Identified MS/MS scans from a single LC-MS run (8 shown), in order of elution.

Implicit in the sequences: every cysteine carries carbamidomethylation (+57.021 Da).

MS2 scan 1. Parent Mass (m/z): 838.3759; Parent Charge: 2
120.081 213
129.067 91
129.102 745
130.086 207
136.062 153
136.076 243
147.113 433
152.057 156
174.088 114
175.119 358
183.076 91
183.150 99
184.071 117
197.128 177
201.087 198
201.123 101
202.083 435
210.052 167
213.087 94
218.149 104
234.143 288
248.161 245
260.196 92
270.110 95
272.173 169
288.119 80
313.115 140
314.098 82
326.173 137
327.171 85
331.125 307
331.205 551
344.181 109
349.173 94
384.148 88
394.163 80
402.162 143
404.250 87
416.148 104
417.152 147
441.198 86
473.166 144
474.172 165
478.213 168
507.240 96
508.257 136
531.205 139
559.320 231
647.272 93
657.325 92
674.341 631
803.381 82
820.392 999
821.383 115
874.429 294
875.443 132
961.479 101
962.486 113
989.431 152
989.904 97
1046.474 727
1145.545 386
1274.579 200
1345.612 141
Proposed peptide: NSEAEVGDAEDLDGVR, 0.99
Calculated mass: 1674.7333 Da | Intensity explained: 44% | Species: Caenorhabditis elegans
Annotation:
120.081 213 [n/a]
129.067 91 [n/a]
129.102 745 [n/a]
130.086 207 [n/a]
136.062 153 [n/a]
136.076 243 [n/a]
147.113 433 [n/a]
152.057 156 [n/a]
174.088 114 [a2]
175.119 358 [y1]
183.076 91 [internal-EA-H2O]
183.150 99 [n/a]
184.071 117 [b2-H2O]
197.128 177 [n/a]
201.087 198 [internal-EA]
201.123 101 [n/a]
202.083 435 [b2]
210.052 167 [n/a]
213.087 94 [n/a]
218.149 104 [n/a]
234.143 288 [n/a]
248.161 245 [n/a]
260.196 92 [n/a]
270.110 95 [internal-SEA-H2O]
272.173 169 [n/a]
288.119 80 [internal-SEA]
313.115 140 [b3-H2O]
314.098 82 [b3-NH3]
326.173 137 [n/a]
327.171 85 [n/a]
331.125 307 [b3]
331.205 551 [y3]
344.181 109 [n/a]
349.173 94 [n/a]
384.148 88 [b4-H2O]
394.163 80 [n/a]
402.162 143 [b4]
404.250 87 [n/a]
416.148 104 [n/a]
417.152 147 [n/a]
441.198 86 [n/a]
473.166 144 [n/a]
474.172 165 [n/a]
478.213 168 [n/a]
507.240 96 [n/a]
508.257 136 [n/a]
531.205 139 [b5]
559.320 231 [y5]
647.272 93 [n/a]
657.325 92 [y6-NH3]
674.341 631 [y6]
803.381 82 [y7]
820.392 999 [n/a]
821.383 115 [n/a]
874.429 294 [y8]
875.443 132 [n/a]
961.479 101 [n/a]
962.486 113 [n/a]
989.431 152 [n/a]
989.904 97 [n/a]
1046.474 727 [y10]
1145.545 386 [y11]
1274.579 200 [y12]
1345.612 141 [y13]

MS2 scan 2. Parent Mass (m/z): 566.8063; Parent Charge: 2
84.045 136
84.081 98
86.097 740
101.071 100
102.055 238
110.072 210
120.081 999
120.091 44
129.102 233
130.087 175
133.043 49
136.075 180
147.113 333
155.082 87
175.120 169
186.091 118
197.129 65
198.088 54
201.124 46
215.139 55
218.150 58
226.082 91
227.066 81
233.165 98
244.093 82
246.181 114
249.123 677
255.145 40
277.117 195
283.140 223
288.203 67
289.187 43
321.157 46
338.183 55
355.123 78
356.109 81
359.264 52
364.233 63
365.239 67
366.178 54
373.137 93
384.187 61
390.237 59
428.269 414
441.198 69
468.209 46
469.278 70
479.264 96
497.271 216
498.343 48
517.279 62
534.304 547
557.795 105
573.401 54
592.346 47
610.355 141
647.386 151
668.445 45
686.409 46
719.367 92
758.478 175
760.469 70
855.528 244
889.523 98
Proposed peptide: QDEIIPVYR, 0.99
Calculated mass: 1131.5924 Da | Intensity explained: 34% | Species: Caenorhabditis elegans
Annotation:
84.045 136 [immonium E-H2O]
84.081 98 [n/a]
86.097 740 [immonium L/I]
101.071 100 [a1]
102.055 238 [immonium E]
110.072 210 [n/a]
120.081 999 [n/a]
120.091 44 [n/a]
129.102 233 [n/a]
130.087 175 [n/a]
133.043 49 [n/a]
136.075 180 [immonium Y]
147.113 333 [n/a]
155.082 87 [n/a]
175.120 169 [y1]
186.091 118 [n/a]
197.129 65 [n/a]
198.088 54 [n/a]
201.124 46 [n/a]
215.139 55 [n/a]
218.150 58 [n/a]
226.082 91 [b2-H2O]
227.066 81 [b2-NH3]
233.165 98 [n/a]
244.093 82 [b2]
246.181 114 [n/a]
249.123 677 [n/a]
255.145 40 [n/a]
277.117 195 [n/a]
283.140 223 [n/a]
288.203 67 [n/a]
289.187 43 [n/a]
321.157 46 [y2-NH3]
338.183 55 [y2]
355.123 78 [b3-H2O]
356.109 81 [b3-NH3]
359.264 52 [n/a]
364.233 63 [n/a]
365.239 67 [n/a]
366.178 54 [n/a]
373.137 93 [b3]
384.187 61 [n/a]
390.237 59 [n/a]
428.269 414 [n/a]
441.198 69 [n/a]
468.209 46 [b4-H2O]
469.278 70 [n/a]
479.264 96 [n/a]
497.271 216 [n/a]
498.343 48 [n/a]
517.279 62 [y4-NH3]
534.304 547 [y4]
557.795 105 [prec-H2O 2+]
573.401 54 [n/a]
592.346 47 [n/a]
610.355 141 [n/a]
647.386 151 [y5]
668.445 45 [n/a]
686.409 46 [n/a]
719.367 92 [n/a]
758.478 175 [n/a]
760.469 70 [y6]
855.528 244 [n/a]
889.523 98 [y7]
Probable co-eluting peptide: FEPGQTLIVK (2+), giving y1 147.11, y2 246.18, b2 277.12, y3 359.26, y5 573.40, y7 758.48, y8 855.53

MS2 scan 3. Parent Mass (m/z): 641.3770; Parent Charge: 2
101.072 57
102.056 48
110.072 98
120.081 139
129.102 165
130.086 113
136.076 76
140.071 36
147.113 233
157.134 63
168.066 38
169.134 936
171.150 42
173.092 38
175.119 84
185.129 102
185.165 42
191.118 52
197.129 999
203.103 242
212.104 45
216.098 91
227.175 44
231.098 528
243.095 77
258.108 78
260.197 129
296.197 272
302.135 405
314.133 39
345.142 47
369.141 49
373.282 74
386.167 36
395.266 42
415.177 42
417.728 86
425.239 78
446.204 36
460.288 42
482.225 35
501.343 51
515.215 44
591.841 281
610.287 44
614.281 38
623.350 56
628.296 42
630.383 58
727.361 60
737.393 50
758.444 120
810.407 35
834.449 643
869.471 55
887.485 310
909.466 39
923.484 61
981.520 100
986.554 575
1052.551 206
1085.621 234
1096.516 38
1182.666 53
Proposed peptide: VPVVEQEQLLK, 0.99
Calculated mass: 1280.7340 Da | Intensity explained: 56% | Species: Caenorhabditis elegans
Annotation:
101.072 57 [immonium Q]
102.056 48 [immonium E]
110.072 98 [n/a]
120.081 139 [n/a]
129.102 165 [y1-H2O]
130.086 113 [y1-NH3]
136.076 76 [n/a]
140.071 36 [n/a]
147.113 233 [y1]
157.134 63 [n/a]
168.066 38 [n/a]
169.134 936 [a2]
171.150 42 [n/a]
173.092 38 [n/a]
175.119 84 [n/a]
185.129 102 [n/a]
185.165 42 [n/a]
191.118 52 [n/a]
197.129 999 [b2]
203.103 242 [n/a]
212.104 45 [n/a]
216.098 91 [n/a]
227.175 44 [internal-LL]
231.098 528 [n/a]
243.095 77 [n/a]
258.108 78 [internal-EQ]
260.197 129 [y2]
296.197 272 [b3]
302.135 405 [n/a]
314.133 39 [n/a]
345.142 47 [n/a]
369.141 49 [n/a]
373.282 74 [y3]
386.167 36 [internal-QEQ]
395.266 42 [b4]
415.177 42 [n/a]
417.728 86 [n/a]
425.239 78 [internal-PVVE]
446.204 36 [n/a]
460.288 42 [n/a]
482.225 35 [n/a]
501.343 51 [y4]
515.215 44 [internal-EQEQ]
591.841 281 [y10 2+]
610.287 44 [n/a]
614.281 38 [n/a]
623.350 56 [n/a]
628.296 42 [n/a]
630.383 58 [y5]
727.361 60 [n/a]
737.393 50 [n/a]
758.444 120 [y6]
810.407 35 [n/a]
834.449 643 [n/a]
869.471 55 [y7-H2O]
887.485 310 [y7]
909.466 39 [b8]
923.484 61 [n/a]
981.520 100 [n/a]
986.554 575 [y8]
1052.551 206 [n/a]
1085.621 234 [y9]
1096.516 38 [n/a]
1182.666 53 [y10]
Probable co-eluting peptide: TEAFPNYALTR (2+), giving y1 175.12, b2 231.10, b3 302.14, y4 460.29, y5 623.35, y6 737.39, y7 834.45, y8 981.52, y9 1052.55

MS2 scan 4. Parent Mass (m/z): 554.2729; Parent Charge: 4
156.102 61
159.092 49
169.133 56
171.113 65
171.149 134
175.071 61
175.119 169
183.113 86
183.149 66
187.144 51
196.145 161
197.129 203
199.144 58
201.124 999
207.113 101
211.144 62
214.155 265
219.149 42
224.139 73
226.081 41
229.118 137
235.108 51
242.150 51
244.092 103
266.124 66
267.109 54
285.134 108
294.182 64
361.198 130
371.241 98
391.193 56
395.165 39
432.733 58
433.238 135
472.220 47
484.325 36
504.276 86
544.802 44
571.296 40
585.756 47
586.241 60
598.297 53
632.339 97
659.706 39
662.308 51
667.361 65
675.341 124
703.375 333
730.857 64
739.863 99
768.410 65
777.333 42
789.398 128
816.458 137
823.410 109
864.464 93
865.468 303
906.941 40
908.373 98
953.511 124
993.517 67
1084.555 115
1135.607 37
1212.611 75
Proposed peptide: DLSSSFVEHQMHIAQLSER, 0.99
Calculated mass: 2213.0535 Da | Intensity explained: 52% | Species: Caenorhabditis elegans
Annotation:
156.102 61 [n/a]
159.092 49 [n/a]
169.133 56 [n/a]
171.113 65 [n/a]
171.149 134 [n/a]
175.071 61 [internal-SS]
175.119 169 [y1]
183.113 86 [n/a]
183.149 66 [n/a]
187.144 51 [n/a]
196.145 161 [n/a]
197.129 203 [n/a]
199.144 58 [n/a]
201.124 999 [a2]
207.113 101 [internal-SF-CO]
211.144 62 [n/a]
214.155 265 [internal-QL-CO]
219.149 42 [n/a]
224.139 73 [n/a]
226.081 41 [n/a]
229.118 137 [b2]
235.108 51 [internal-SF]
242.150 51 [internal-QL]
244.092 103 [n/a]
266.124 66 [internal-HQ]
267.109 54 [internal-EH]
285.134 108 [n/a]
294.182 64 [n/a]
361.198 130 [n/a]
371.241 98 [n/a]
391.193 56 [y3]
395.165 39 [internal-EHQ]
432.733 58 [n/a]
433.238 135 [n/a]
472.220 47 [n/a]
484.325 36 [n/a]
504.276 86 [y4]
544.802 44 [n/a]
571.296 40 [n/a]
585.756 47 [n/a]
586.241 60 [n/a]
598.297 53 [y10-NH3 2+]
632.339 97 [y5]
659.706 39 [n/a]
662.308 51 [n/a]
667.361 65 [n/a]
675.341 124 [y11 2+]
703.375 333 [y6]
730.857 64 [y12-H2O 2+]
739.863 99 [y12 2+]
768.410 65 [n/a]
777.333 42 [n/a]
789.398 128 [y13 2+]
816.458 137 [y7]
823.410 109 [n/a]
864.464 93 [n/a]
865.468 303 [n/a]
906.941 40 [n/a]
908.373 98 [n/a]
953.511 124 [y8]
993.517 67 [n/a]
1084.555 115 [y9]
1135.607 37 [n/a]
1212.611 75 [y10]

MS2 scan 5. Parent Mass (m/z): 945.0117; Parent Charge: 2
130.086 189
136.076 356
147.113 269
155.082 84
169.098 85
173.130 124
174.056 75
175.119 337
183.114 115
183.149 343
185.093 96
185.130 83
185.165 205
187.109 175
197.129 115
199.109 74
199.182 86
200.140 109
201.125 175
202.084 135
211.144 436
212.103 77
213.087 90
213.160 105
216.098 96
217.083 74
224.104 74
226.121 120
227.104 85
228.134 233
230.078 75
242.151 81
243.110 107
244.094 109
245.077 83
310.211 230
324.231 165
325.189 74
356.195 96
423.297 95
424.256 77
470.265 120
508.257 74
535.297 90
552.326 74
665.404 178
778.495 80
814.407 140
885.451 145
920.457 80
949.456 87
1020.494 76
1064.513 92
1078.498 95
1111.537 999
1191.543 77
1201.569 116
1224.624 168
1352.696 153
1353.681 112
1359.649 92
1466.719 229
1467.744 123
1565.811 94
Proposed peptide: IPLVNGAIPEAPENERVA, 0.90
Calculated mass: 1888.0054 Da | Intensity explained: 41% | Species: Caenorhabditis elegans
Annotation:
130.086 189 [n/a]
136.076 356 [n/a]
147.113 269 [n/a]
155.082 84 [n/a]
169.098 85 [n/a]
173.130 124 [n/a]
174.056 75 [n/a]
175.119 337 [n/a]
183.114 115 [n/a]
183.149 343 [a2]
185.093 96 [n/a]
185.130 83 [n/a]
185.165 205 [n/a]
187.109 175 [n/a]
197.129 115 [n/a]
199.109 74 [n/a]
199.182 86 [n/a]
200.140 109 [n/a]
201.125 175 [n/a]
202.084 135 [n/a]
211.144 436 [b2]
212.103 77 [n/a]
213.087 90 [n/a]
213.160 105 [n/a]
216.098 96 [n/a]
217.083 74 [n/a]
224.104 74 [n/a]
226.121 120 [n/a]
227.104 85 [n/a]
228.134 233 [n/a]
230.078 75 [n/a]
242.151 81 [internal-GAI]
243.110 107 [internal-NGA]
244.094 109 [n/a]
245.077 83 [n/a]
310.211 230 [internal-PLV]
324.231 165 [b3]
325.189 74 [n/a]
356.195 96 [internal-NGAI]
423.297 95 [b4]
424.256 77 [internal-PLVN]
470.265 120 [n/a]
508.257 74 [n/a]
535.297 90 [n/a]
552.326 74 [n/a]
665.404 178 [b7]
778.495 80 [b8]
814.407 140 [y7]
885.451 145 [y8]
920.457 80 [n/a]
949.456 87 [n/a]
1020.494 76 [n/a]
1064.513 92 [n/a]
1078.498 95 [n/a]
1111.537 999 [y10]
1191.543 77 [n/a]
1201.569 116 [n/a]
1224.624 168 [y11]
1352.696 153 [y13]
1353.681 112 [n/a]
1359.649 92 [n/a]
1466.719 229 [y14]
1467.744 123 [n/a]
1565.811 94 [y15]

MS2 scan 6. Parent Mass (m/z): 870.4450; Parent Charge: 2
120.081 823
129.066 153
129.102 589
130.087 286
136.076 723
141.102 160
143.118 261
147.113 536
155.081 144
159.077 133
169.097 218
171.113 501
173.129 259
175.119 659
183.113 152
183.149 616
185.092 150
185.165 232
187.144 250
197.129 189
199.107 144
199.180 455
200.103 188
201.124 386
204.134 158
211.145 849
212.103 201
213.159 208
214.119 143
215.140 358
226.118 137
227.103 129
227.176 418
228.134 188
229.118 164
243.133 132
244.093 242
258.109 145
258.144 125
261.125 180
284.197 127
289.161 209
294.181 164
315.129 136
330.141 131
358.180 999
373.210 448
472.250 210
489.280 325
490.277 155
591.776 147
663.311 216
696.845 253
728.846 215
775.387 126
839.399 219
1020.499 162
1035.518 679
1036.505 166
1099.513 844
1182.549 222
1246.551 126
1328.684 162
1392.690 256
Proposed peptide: AVIPLM[Oxidation]PYGVYM[Oxidation]PEK, 0.99
Calculated mass: 1738.8674 Da | Intensity explained: 40% | Species: Caenorhabditis elegans
Annotation:
120.081 823 [n/a]
129.066 153 [n/a]
129.102 589 [y1-H2O]
130.087 286 [y1-NH3]
136.076 723 [immonium Y]
141.102 160 [n/a]
143.118 261 [a2]
147.113 536 [y1]
155.081 144 [n/a]
159.077 133 [n/a]
169.097 218 [n/a]
171.113 501 [b2]
173.129 259 [n/a]
175.119 659 [n/a]
183.113 152 [n/a]
183.149 616 [n/a]
185.092 150 [n/a]
185.165 232 [n/a]
187.144 250 [n/a]
197.129 189 [n/a]
199.107 144 [n/a]
199.180 455 [n/a]
200.103 188 [n/a]
201.124 386 [n/a]
204.134 158 [n/a]
211.145 849 [n/a]
212.103 201 [n/a]
213.159 208 [n/a]
214.119 143 [n/a]
215.140 358 [n/a]
226.118 137 [n/a]
227.103 129 [n/a]
227.176 418 [n/a]
228.134 188 [n/a]
229.118 164 [n/a]
243.133 132 [n/a]
244.093 242 [n/a]
258.109 145 [n/a]
258.144 125 [y2-H2O]
261.125 180 [n/a]
284.197 127 [b3]
289.161 209 [n/a]
294.181 164 [n/a]
315.129 136 [n/a]
330.141 131 [n/a]
358.180 999 [internal-PLM[Oxidation]]
373.210 448 [y3]
472.250 210 [n/a]
489.280 325 [n/a]
490.277 155 [n/a]
591.776 147 [n/a]
663.311 216 [n/a]
696.845 253 [y12-CH4SO 2+]
728.846 215 [y12 2+]
775.387 126 [n/a]
839.399 219 [y7]
1020.499 162 [n/a]
1035.518 679 [y9-CH4SO]
1036.505 166 [n/a]
1099.513 844 [y9]
1182.549 222 [y10-CH4SO]
1246.551 126 [y10]
1328.684 162 [n/a]
1392.690 256 [y12-CH4SO]

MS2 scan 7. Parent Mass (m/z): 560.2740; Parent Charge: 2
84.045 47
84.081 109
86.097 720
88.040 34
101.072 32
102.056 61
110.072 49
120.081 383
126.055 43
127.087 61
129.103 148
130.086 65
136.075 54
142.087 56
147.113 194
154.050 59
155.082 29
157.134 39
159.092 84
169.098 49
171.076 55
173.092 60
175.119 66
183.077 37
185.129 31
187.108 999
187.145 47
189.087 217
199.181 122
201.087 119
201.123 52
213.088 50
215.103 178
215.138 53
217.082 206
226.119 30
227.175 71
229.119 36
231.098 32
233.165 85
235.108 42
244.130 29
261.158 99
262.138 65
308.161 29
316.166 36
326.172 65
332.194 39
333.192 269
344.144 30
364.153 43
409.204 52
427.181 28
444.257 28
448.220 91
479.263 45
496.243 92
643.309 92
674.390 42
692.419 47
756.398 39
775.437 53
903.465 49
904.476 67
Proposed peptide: SEFLFSFDK, 0.99
Calculated mass: 1118.5284 Da | Intensity explained: 42% | Species: Caenorhabditis elegans
Annotation:
84.045 47 [immonium E-H2O]
84.081 109 [immonium K-NH3]
86.097 720 [immonium L/I]
88.040 34 [immonium D]
101.072 32 [n/a]
102.056 61 [immonium E]
110.072 49 [n/a]
120.081 383 [immonium F]
126.055 43 [n/a]
127.087 61 [n/a]
129.103 148 [y1-H2O]
130.086 65 [y1-NH3]
136.075 54 [n/a]
142.087 56 [n/a]
147.113 194 [y1]
154.050 59 [n/a]
155.082 29 [n/a]
157.134 39 [n/a]
159.092 84 [n/a]
169.098 49 [n/a]
171.076 55 [n/a]
173.092 60 [n/a]
175.119 66 [n/a]
183.077 37 [n/a]
185.129 31 [n/a]
187.108 999 [n/a]
187.145 47 [n/a]
189.087 217 [a2]
199.181 122 [n/a]
201.087 119 [n/a]
201.123 52 [n/a]
213.088 50 [n/a]
215.103 178 [n/a]
215.138 53 [n/a]
217.082 206 [b2]
226.119 30 [n/a]
227.175 71 [n/a]
229.119 36 [n/a]
231.098 32 [n/a]
233.165 85 [n/a]
235.108 42 [n/a]
244.130 29 [y2-H2O]
261.158 99 [n/a]
262.138 65 [y2]
308.161 29 [n/a]
316.166 36 [n/a]
326.172 65 [n/a]
332.194 39 [n/a]
333.192 269 [n/a]
344.144 30 [n/a]
364.153 43 [b3]
409.204 52 [y3]
427.181 28 [n/a]
444.257 28 [n/a]
448.220 91 [n/a]
479.263 45 [n/a]
496.243 92 [y4]
643.309 92 [y5]
674.390 42 [n/a]
692.419 47 [n/a]
756.398 39 [y6]
775.437 53 [n/a]
903.465 49 [y7]
904.476 67 [n/a]

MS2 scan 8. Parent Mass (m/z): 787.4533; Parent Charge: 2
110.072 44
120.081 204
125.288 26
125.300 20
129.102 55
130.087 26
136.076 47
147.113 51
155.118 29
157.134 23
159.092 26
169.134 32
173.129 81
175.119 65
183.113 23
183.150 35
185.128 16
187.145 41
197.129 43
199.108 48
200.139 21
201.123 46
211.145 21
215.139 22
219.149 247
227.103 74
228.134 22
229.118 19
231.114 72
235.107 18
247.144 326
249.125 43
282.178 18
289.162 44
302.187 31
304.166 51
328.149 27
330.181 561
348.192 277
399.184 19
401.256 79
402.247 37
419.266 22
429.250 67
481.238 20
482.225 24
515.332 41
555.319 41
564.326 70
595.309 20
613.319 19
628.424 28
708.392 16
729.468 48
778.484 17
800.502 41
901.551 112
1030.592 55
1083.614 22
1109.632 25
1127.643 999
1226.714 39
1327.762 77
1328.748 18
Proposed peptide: VFTVPETATILLGGR, 0.99
Calculated mass: 1572.8875 Da | Intensity explained: 82% | Species: Caenorhabditis elegans
Annotation:
110.072 44 [n/a]
120.081 204 [immonium F]
125.288 26 [n/a]
125.300 20 [n/a]
129.102 55 [n/a]
130.087 26 [n/a]
136.076 47 [n/a]
147.113 51 [n/a]
155.118 29 [n/a]
157.134 23 [n/a]
159.092 26 [n/a]
169.134 32 [internal-VP-CO]
173.129 81 [internal-TV-CO]
175.119 65 [y1]
183.113 23 [internal-TV-H2O]
183.150 35 [n/a]
185.128 16 [n/a]
187.145 41 [internal-TI-CO]
197.129 43 [internal-VP]
199.108 48 [internal-PE-CO]
200.139 21 [n/a]
201.123 46 [internal-TV]
211.145 21 [n/a]
215.139 22 [internal-TI]
219.149 247 [a2]
227.103 74 [internal-PE]
228.134 22 [internal-LGG]
229.118 19 [n/a]
231.114 72 [internal-FT-H2O]
235.107 18 [n/a]
247.144 326 [b2]
249.125 43 [internal-FT]
282.178 18 [n/a]
289.162 44 [y3]
302.187 31 [n/a]
304.166 51 [n/a]
328.149 27 [internal-PET]
330.181 561 [b3-H2O]
348.192 277 [b3]
399.184 19 [n/a]
401.256 79 [n/a]
402.247 37 [y4]
419.266 22 [n/a]
429.250 67 [b4-H2O]
481.238 20 [n/a]
482.225 24 [n/a]
515.332 41 [y5]
555.319 41 [y11-H2O 2+]
564.326 70 [y11 2+]
595.309 20 [n/a]
613.319 19 [internal-PETATI]
628.424 28 [n/a]
708.392 16 [n/a]
729.468 48 [y7]
778.484 17 [n/a]
800.502 41 [y8]
901.551 112 [y9]
1030.592 55 [y10]
1083.614 22 [n/a]
1109.632 25 [y11-H2O]
1127.643 999 [y11]
1226.714 39 [y12]
1327.762 77 [y13]
1328.748 18 [n/a]

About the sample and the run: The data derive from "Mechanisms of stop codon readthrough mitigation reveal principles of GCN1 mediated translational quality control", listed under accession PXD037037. Species in the dataset: Caenorhabditis elegans and Homo sapiens. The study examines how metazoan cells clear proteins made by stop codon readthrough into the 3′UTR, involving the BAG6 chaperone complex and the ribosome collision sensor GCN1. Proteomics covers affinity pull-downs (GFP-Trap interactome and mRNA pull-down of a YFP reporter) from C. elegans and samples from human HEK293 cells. Protein digestion was performed with trypsin. The mass spectrometer used was Q Exactive HF, with HCD as the fragmentation method.